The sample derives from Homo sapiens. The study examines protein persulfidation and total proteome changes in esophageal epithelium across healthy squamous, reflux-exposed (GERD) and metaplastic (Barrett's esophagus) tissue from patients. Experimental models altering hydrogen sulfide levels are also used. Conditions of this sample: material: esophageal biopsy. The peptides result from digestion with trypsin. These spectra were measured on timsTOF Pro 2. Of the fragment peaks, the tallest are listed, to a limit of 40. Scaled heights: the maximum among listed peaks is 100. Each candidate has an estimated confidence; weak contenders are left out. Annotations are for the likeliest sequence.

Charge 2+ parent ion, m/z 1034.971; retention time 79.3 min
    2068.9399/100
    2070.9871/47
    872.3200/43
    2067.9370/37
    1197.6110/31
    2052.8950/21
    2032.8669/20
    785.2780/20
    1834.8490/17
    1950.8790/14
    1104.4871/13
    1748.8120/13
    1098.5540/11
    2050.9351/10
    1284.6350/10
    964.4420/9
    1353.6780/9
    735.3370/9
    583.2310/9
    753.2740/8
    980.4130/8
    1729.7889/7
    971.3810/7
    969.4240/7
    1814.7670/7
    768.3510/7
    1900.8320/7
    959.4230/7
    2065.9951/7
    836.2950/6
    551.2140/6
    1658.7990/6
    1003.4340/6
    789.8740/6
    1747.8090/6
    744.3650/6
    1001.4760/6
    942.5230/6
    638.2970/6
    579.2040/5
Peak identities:
y5+	583.2310
b14-NH3++	735.3370
y7+	785.2780
y8+	872.3200
y9+	971.3810
b10+	1098.5540
b11+	1197.6110
b12+	1284.6350
b13-H2O+	1353.6780
b16-H2O+	1729.7889
b16+	1747.8090
b17+	1834.8490
Shortlist:
- GILGYTEHQVVSSDFNSDT	0.90
Modified residues: none; Matched intensity: 31%; Cleavages seen: 6 of 18; Species: Homo sapiens; Stretches of unproven order: G1-V10, S13-D14, F15-N16, D18-T19